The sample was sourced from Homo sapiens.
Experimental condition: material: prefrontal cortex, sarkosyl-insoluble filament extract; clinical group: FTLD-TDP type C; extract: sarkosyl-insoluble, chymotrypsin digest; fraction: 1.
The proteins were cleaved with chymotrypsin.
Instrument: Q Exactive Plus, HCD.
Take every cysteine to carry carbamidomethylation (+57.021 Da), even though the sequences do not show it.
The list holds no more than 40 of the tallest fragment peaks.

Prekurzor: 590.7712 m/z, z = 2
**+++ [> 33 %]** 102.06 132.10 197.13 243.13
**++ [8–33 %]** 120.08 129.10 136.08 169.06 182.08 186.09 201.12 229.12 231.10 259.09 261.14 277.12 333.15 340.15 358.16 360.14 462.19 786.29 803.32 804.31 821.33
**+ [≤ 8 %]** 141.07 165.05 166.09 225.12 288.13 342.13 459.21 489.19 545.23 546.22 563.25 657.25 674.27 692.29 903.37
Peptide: ANFETEEVEL
Assignment confidence: secure
Competing matches: nothing close
Modified residues: none
Calculated monoisotopic mass: 1179.5295 Da
Explained intensity: 80%
Organism: Homo sapiens
Precursor neutral mass: 1179.528 Da
Residues the ladder does not order: A1-N2
Labelled peaks: 102.06 = imm E; 120.08 = imm F; 132.10 = y1; 169.06 = b2-NH3; 186.09 = b2; 201.12 = int EV-CO; 229.12 = int EV; 231.10 = int ET; 243.13 = y2-H2O; 259.09 = int EE; 261.14 = y2; 277.12 = int FE; 333.15 = b3; 340.15 = int EEV-H2O; 342.13 = int ETE-H2O; 358.16 = int EEV; 360.14 = int ETE; 459.21 = int TEEV; 462.19 = b4; 545.23 = b5-H2O; 546.22 = b5-NH3; 563.25 = b5; 674.27 = b6-H2O; 692.29 = b6; 803.32 = b7-H2O; 804.31 = b7-NH3; 821.33 = b7; 903.37 = b8-NH3